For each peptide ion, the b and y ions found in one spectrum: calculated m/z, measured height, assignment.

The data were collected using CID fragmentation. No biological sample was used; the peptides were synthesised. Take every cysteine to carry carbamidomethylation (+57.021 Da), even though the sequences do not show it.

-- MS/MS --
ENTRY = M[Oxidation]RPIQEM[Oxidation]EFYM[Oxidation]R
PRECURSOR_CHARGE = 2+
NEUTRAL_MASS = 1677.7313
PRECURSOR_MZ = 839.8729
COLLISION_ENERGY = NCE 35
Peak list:
304.1438 <149> b2
322.1544 <43> y2
386.1945 <39> b6^2
401.1966 <19> b3
459.7122 <39> b7^2
485.2177 <115> y3
514.2806 <57> b4
519.2070 <103> y7^2
524.2335 <43> b8^2
583.2363 <201> y8^2
597.7678 <182> b9^2
632.2861 <1000> y4
642.3392 <170> b5
679.2994 <234> b10^2
688.3047 <340> y10^2
752.8171 <201> b11^2
761.3287 <367> y5
766.3552 <203> y11^2
771.3818 <824> b6
908.3641 <427> y6
918.4172 <128> b7
1037.4067 <72> y7
1047.4598 <822> b8
1165.4652 <125> y8
1194.5282 <226> b9
1278.5493 <58> y9
1357.5916 <159> b10
1375.6021 <638> y10
1504.6270 <187> b11

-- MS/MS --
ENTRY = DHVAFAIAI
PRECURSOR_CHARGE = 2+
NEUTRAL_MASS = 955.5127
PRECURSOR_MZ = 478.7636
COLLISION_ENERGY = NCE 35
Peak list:
203.1390 <250> y2
253.0931 <10> b2
285.6372 <3> b5^2
316.2231 <62> y3
352.1616 <22> b3
377.6978 <153> b7^2
387.2602 <31> y4
413.2163 <1000> b8^2
421.2502 <136> y8^2
423.1987 <24> b4
534.3286 <14> y5
570.2671 <24> b5
605.3657 <37> y6
641.3042 <93> b6
754.3882 <756> b7
825.4254 <588> b8
841.4930 <26> y8

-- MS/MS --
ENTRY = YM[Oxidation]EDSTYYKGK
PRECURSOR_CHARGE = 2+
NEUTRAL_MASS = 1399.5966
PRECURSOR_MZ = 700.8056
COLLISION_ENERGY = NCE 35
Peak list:
204.1343 <49> y2
311.1060 <202> b2
332.2292 <89> y3
380.2054 <3> y6^2
423.7214 <11> y7^2
440.1486 <86> b3
481.2349 <9> y8^2
495.2926 <188> y4
545.7562 <79> y9^2
555.1755 <262> b4
599.2421 <5> b9^2
619.2739 <371> y10^2
627.7528 <13> b10^2
642.2076 <49> b5
658.3559 <159> y5
743.2552 <27> b6
759.4036 <131> y6
846.4356 <562> y7
906.3186 <58> b7
961.4625 <349> y8
1069.3820 <70> b8
1090.5051 <1000> y9
1197.4769 <73> b9
1237.5405 <24> y10
1254.4983 <40> b10

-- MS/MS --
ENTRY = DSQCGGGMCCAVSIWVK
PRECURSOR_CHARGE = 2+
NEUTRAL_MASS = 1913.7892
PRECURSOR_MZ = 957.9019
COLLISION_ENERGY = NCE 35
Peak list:
331.1248 <14> b3
432.2605 <669> y3
491.1555 <56> b4
545.3446 <135> y4
548.1769 <40> b5
605.1984 <39> b6
627.2956 <23> y10^2
632.3766 <1000> y5
655.8063 <19> y11^2
662.2198 <35> b7
684.3171 <39> y12^2
731.4450 <186> y6
792.8431 <537> y14^2
793.2604 <537> b8
802.4822 <105> y7
856.8724 <112> y15^2
900.3884 <116> y16^2
962.5128 <27> y8
1113.3217 <54> b10
1122.5435 <403> y9
1184.3588 <81> b11
1253.5840 <72> y10
1283.4271 <667> b12
1310.6053 <156> y11
1367.6268 <206> y12
1370.4592 <131> b13
1424.6483 <294> y13
1483.5432 <421> b14
1584.6790 <118> y14
1669.6226 <150> b15
1768.6910 <67> b16

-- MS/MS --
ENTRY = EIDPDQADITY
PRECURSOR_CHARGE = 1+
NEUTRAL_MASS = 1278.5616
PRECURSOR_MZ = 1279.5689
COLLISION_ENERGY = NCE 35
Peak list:
358.1609 <2> b3
396.2129 <3> y3
455.2137 <5> b4
511.2399 <3> y4
570.2406 <8> b5
582.2770 <3> y5
698.2991 <56> b6
710.3356 <41> y6
769.3363 <188> b7
825.3625 <4> y7
884.3632 <178> b8
922.4153 <299> y8
997.4473 <1000> b9
1037.4421 <137> y9
1098.4950 <584> b10
1150.5262 <1> y10

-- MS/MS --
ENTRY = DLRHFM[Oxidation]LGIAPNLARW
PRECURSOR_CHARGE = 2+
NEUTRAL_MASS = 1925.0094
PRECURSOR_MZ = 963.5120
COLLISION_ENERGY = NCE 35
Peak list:
361.1983 <10> y2
385.2194 <77> b3
432.2354 <16> y3
470.7718 <3> y8^2
493.7475 <6> b8^2
499.2825 <5> y9^2
522.2783 <16> b4
545.3195 <24> y4
550.2895 <10> b9^2
629.3423 <6> y11^2
634.3344 <9> b11^2
659.3624 <18> y5
669.3467 <39> b5
691.3559 <13> b12^2
747.8979 <13> b13^2
756.4152 <134> y6
783.4165 <17> b14^2
816.3821 <30> b6
827.4523 <114> y7
849.4565 <60> y14^2
861.4670 <291> b15^2
905.9985 <1000> y15^2
929.4662 <23> b7
940.5363 <32> y8
986.4877 <9> b8
997.5578 <99> y9
1099.5717 <51> b9
1110.6418 <80> y10
1170.6088 <85> b10
1257.6772 <18> y11
1267.6616 <14> b11
1381.7045 <16> b12
1404.7456 <29> y12
1494.7886 <16> b13
1541.8046 <56> y13
1565.8257 <9> b14
1721.9268 <1> b15

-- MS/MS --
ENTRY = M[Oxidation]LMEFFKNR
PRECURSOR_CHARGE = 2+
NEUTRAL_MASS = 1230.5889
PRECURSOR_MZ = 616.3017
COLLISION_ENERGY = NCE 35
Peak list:
175.1190 <116> y1
261.1267 <426> b2
289.1619 <280> y2
356.2005 <95> y5^2
392.1672 <513> b3
417.2568 <395> y3
420.7218 <51> y6^2
472.2245 <36> b7^2
486.2420 <758> y7^2
521.2098 <213> b4
529.2459 <97> b8^2
542.7841 <146> y8^2
564.3253 <630> y4
668.2783 <108> b5
711.3937 <898> y5
815.3466 <138> b6
840.4363 <1000> y6
943.4416 <68> b7
971.4767 <947> y7
1057.4845 <473> b8
1084.5608 <81> y8

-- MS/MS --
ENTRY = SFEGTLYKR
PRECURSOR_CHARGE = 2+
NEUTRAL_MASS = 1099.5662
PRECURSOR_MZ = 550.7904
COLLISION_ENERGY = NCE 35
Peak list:
175.1190 <74> y1
235.1077 <301> b2
290.1843 <14> y4^2
303.2139 <86> y2
340.7081 <27> y5^2
364.1503 <69> b3
369.2189 <159> y6^2
421.1718 <25> b4
433.7402 <602> y7^2
463.7346 <7> b8^2
466.2773 <309> y3
507.2744 <258> y8^2
522.2195 <261> b5
579.3613 <292> y4
635.3035 <26> b6
680.4090 <187> y5
737.4304 <1000> y6
798.3668 <21> b7
866.4730 <701> y7
926.4618 <13> b8
1013.5414 <3> y8

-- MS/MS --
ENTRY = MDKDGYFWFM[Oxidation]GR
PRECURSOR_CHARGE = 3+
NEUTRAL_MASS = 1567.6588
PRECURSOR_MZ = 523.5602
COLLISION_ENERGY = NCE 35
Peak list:
175.1190 <18> y1
188.0885 <4> b3^2
190.0916 <4> y3^2
232.1404 <90> y2
247.0747 <49> b2
263.6258 <161> y4^2
274.1127 <1> b5^2
355.6443 <53> b6^2
356.6654 <742> y5^2
375.1697 <52> b3
379.1758 <365> y3
429.1786 <370> b7^2
430.1996 <420> y6^2
490.1966 <40> b4
526.2442 <25> y4
540.2420 <10> y8^2
547.2181 <9> b5
595.7524 <204> b9^2
597.7555 <25> y9^2
661.8030 <231> y10^2
669.2701 <168> b10^2
710.2814 <271> b6
712.3235 <742> y5
719.3165 <1000> y11^2
857.3498 <531> b7
859.3920 <74> y6
1043.4291 <83> b8
1079.4768 <5> y8
1190.4976 <5> b9

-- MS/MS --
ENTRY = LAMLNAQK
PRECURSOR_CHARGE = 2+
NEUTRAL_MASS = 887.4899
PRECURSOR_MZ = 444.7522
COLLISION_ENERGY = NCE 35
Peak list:
147.1128 <26> y1
185.1284 <256> b2
230.6293 <1> y4^2
275.1714 <21> y2
287.1714 <1> y5^2
316.1689 <84> b3
346.2085 <34> y3
352.6916 <251> y6^2
388.2102 <15> y7^2
429.2530 <70> b4
460.2514 <169> y4
543.2960 <18> b5
573.3355 <304> y5
614.3331 <12> b6
704.3760 <1000> y6
742.3916 <55> b7
775.4131 <141> y7

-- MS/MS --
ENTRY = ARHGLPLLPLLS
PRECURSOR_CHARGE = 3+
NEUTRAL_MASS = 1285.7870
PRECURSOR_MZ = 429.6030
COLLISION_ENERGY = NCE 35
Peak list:
183.1059 <12> b3^2
219.1339 <55> y2
228.1455 <2> b2
268.1586 <111> b5^2
316.6850 <25> b6^2
332.2180 <3> y3
365.2044 <5> b3
373.2270 <89> b7^2
422.2259 <7> b4
429.7690 <12> b8^2
478.2954 <22> b9^2
530.3317 <1> y10^2
534.8375 <1000> b10^2
535.3099 <1000> b5
542.3548 <2> y5
591.3795 <892> b11^2
608.3823 <1> y11^2
632.3627 <1> b6
655.4389 <1> y6
745.4468 <10> b7
752.4916 <8> y7
858.5308 <8> b8
1068.6676 <1> b10